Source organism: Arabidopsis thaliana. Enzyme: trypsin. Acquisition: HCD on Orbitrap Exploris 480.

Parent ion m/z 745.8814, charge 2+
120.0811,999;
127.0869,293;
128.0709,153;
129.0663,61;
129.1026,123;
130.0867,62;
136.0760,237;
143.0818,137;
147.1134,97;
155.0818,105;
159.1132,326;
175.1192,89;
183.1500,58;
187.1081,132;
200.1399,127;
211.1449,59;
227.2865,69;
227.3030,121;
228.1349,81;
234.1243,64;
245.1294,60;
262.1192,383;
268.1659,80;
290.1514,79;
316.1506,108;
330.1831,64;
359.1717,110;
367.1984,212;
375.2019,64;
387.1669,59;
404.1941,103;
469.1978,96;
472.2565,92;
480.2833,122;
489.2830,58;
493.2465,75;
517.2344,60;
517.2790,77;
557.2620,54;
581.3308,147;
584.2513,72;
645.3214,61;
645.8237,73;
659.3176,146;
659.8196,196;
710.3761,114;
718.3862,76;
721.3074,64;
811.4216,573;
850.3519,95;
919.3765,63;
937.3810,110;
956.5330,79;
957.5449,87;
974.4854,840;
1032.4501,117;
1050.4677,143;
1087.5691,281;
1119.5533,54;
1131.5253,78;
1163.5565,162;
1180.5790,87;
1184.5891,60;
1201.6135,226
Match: AAFNLYTETLGYK
Posterior probability: 99%
PTMs: none
Chemical formula: C70H103N15O21
Theoretical neutral mass: 1489.7453 Da
Explained intensity: 57%
Bonds covered: 10 of 12
Neutral mass: 1489.748 Da
What each peak is: imm F 120.0811, y1-H2O 129.1026, y1-NH3 130.0867, imm Y 136.0760, b2 143.0818, y1 147.1134, internal NL-CO 200.1399, internal NL 228.1349, internal FN-CO 234.1243, internal FN 262.1192, b3 290.1514, y3 367.1984, internal FNL 375.2019, b4-NH3 387.1669, b4 404.1941, y4 480.2833, a5 489.2830, b5 517.2790, y5 581.3308, y6 710.3761, y7 811.4216, y8 974.4854, y9 1087.5691, y10-NH3 1184.5891, y10 1201.6135